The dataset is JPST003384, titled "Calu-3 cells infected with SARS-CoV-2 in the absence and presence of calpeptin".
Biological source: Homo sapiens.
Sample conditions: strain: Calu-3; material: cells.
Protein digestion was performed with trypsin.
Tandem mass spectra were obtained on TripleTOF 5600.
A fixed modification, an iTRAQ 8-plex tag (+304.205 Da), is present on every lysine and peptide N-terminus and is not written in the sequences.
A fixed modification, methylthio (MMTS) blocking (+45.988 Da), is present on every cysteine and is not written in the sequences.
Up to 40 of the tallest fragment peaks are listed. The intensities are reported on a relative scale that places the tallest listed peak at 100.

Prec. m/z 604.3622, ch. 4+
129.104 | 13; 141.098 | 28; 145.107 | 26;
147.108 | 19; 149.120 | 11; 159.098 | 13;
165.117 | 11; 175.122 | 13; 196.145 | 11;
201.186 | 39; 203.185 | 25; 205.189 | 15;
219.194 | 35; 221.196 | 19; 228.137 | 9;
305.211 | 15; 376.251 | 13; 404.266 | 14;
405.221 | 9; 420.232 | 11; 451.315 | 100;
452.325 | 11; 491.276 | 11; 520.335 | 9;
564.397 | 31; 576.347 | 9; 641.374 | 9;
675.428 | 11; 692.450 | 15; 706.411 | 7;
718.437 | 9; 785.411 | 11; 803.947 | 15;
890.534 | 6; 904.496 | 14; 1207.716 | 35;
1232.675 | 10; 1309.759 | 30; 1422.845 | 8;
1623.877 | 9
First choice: DALRPPLQNINSVQLK
Assignment confidence: highly likely, 90%
Formula: C93[13C]14H184N30[15N]2O30 | Calculated monoisotopic mass: 2413.4267 Da | Bond coverage: 8 of 15 | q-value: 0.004 | From protein: Cytoskeleton-associated protein 5 (CKAP5, Q14008) | Location: 197-212 | Measured neutral mass: 2413.420 Da | Order not fixed by the main ion series: L3-N9, N11-S12
Identified fragments: 305.211 tag ion, 420.232 b1, 451.315 y1, 491.276 b2, 564.397 y2, 675.428 y3-NH3, 692.450 y3, 803.947 b12-NH3++, 1207.716 p++, 1309.759 b9, 1422.845 b10, 1623.877 b12